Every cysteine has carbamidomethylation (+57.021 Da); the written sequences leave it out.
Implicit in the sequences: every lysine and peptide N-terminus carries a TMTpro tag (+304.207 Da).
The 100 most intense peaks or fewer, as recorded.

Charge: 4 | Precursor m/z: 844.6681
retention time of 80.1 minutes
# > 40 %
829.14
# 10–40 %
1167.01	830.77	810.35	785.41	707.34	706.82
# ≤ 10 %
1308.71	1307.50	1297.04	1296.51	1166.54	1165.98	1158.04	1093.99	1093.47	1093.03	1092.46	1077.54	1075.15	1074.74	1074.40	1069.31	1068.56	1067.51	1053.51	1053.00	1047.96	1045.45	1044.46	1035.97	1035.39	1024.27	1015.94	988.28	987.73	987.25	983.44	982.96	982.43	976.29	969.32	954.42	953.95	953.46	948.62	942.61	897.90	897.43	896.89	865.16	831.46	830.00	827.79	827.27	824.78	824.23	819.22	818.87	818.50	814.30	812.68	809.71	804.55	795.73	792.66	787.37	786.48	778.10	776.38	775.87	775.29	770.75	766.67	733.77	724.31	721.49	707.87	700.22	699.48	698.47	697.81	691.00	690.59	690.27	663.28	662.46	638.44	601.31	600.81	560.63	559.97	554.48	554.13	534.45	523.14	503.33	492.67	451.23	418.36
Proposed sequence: IYGM(+15.99)PYFDYLDQHPDTDREFTK (prob. 0.99)
Modified residues: oxidation on M4 | Precursor mass error: +0.5 ppm | Share of listed intensity explained: 13% | Bonds covered: 6 of 21 | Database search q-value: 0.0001 | From protein: O-methyltransferase (KY5_6675, A0A291QJR9) | Species: Streptomyces formicae | Stretches of unproven order: Y2-G3, P5-Y6, F7-H13, P14-T21
Identified fragments: b1 (418.36) | y1 (451.23) | b3 (638.44) | y9²⁺ (706.82) | b4 (785.41) | b4 isotope (786.48) | y4-H2O (810.35) | y11-H2O²⁺ or y11-NH3²⁺ (830.77) | b6 (1045.45)

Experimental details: The biological material was derived from Streptomyces formicae. The sample: material: whole-cell biomass; medium: SFM agar; time: 5 days growth. Peptides were generated by digestion with trypsin. The fragmentation method was CID, and the measurements were made on Orbitrap Eclipse. Expect fragment mass errors of up to 0.5 m/z.